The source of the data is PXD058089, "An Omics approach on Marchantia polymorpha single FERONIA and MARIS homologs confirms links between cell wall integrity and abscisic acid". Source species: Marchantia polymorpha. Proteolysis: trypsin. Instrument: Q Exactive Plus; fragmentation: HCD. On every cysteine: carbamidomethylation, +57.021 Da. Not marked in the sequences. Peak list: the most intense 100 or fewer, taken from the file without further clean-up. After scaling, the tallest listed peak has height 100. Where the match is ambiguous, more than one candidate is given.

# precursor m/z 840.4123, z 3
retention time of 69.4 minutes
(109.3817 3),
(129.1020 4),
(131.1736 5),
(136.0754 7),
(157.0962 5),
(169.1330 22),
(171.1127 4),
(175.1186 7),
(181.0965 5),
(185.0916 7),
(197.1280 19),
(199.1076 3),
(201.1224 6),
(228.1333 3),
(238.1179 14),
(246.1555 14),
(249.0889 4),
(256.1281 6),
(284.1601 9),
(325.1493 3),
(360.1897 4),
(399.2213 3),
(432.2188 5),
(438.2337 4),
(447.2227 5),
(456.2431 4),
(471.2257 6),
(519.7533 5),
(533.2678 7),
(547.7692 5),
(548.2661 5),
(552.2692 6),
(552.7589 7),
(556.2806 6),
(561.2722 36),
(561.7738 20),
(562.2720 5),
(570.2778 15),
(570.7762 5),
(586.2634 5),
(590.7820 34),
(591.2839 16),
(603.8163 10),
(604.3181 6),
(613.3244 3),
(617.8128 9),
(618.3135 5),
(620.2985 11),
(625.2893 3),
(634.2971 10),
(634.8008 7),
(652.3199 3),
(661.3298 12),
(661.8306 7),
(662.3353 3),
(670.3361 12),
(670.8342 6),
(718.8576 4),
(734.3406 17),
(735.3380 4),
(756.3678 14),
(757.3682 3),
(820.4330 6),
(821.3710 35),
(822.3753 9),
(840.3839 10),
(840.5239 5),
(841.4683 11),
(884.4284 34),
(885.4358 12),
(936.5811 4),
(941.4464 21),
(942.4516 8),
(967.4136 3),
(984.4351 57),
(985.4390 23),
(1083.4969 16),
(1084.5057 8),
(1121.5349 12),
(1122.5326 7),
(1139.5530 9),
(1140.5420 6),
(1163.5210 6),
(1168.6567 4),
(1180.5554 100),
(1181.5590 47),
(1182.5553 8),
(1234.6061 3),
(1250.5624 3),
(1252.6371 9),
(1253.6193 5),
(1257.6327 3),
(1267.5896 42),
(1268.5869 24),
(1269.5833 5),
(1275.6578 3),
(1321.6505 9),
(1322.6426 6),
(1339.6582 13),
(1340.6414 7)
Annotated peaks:
mz,ion
175.1186,y1 +R
246.1555,y2 +A
432.2188,y4 +GE
533.2678,y5 +T
620.2985,y6 +S
734.3406,y7 +N
821.3710,y8 +S
984.4351,y9 +Y
1083.4969,y10 +V
1180.5554,y11 +P
590.7820,y11^2+
1267.5896,y12 +S
634.2971,y12^2+
249.0889,b2 +M[Oxidation]T
586.2634,b5 +SLH
756.3678,b7 +GL
884.4284,b8 +Q
941.4464,b9 +G
471.2257,b9^2+
519.7533,b10^2+ +P
1139.5530,b11 +T
570.2778,b11^2+
1252.6371,b12 +I
1339.6582,b13 +S
670.3361,b13^2+
718.8576,b14^2+ +P
967.4136,y9-NH3
1163.5210,y11-NH3
1250.5624,y12-NH3
625.2893,y12-H2O^2+
185.0916,b2-CH4SO
820.4330,b8-CH4SO
1121.5349,b11-H2O
561.2722,b11-H2O^2+
617.8128,b12-H2O^2+
1275.6578,b13-CH4SO
1321.6505,b13-H2O
661.3298,b13-H2O^2+
169.1330,int PV-CO
171.1127,int GL
181.0965,int PT-H2O
197.1280,int PV
199.1076,int PT
201.1224,int SL
238.1179,int GPT-H2O
256.1281,int GPT
284.1601,int SPV
360.1897,int PVY
399.2213,int PTIS
447.2227,int SPVY
136.0754,imm(Y)
561.7738,b11-H2O^2+ isotope
562.2720,b11-H2O^2+ 2nd isotope
570.7762,b11^2+ isotope
591.2839,y11^2+ isotope
618.3135,b12-H2O^2+ isotope
634.8008,y12^2+ isotope
661.8306,b13-H2O^2+ isotope
662.3353,b13-H2O^2+ 2nd isotope
670.8342,b13^2+ isotope
735.3380,y7 isotope
757.3682,b7 isotope
822.3753,y8 isotope
885.4358,b8 isotope
942.4516,b9 isotope
985.4390,y9 isotope
1084.5057,y10 isotope
1122.5326,b11-H2O isotope
1181.5590,y11 isotope
1182.5553,y11 2nd isotope
1268.5869,y12 isotope
1269.5833,y12 2nd isotope
1322.6426,b13-H2O isotope
Assignment: M[Oxidation]TSLHGLQGPTISPVYSNSTGEAR (firm, 99%)
Mods: oxidation on M1; Formula: C106H171N31O38S; Theoretical neutral mass: 2518.2122 Da; Error: +1.1 ppm; Matched intensity: 87%; Bond coverage: 18 of 23; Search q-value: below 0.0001; Observed mass: 2518.215 Da; Stretches of unproven order: M1-T2, S3-H5, G6-L7, G21-E22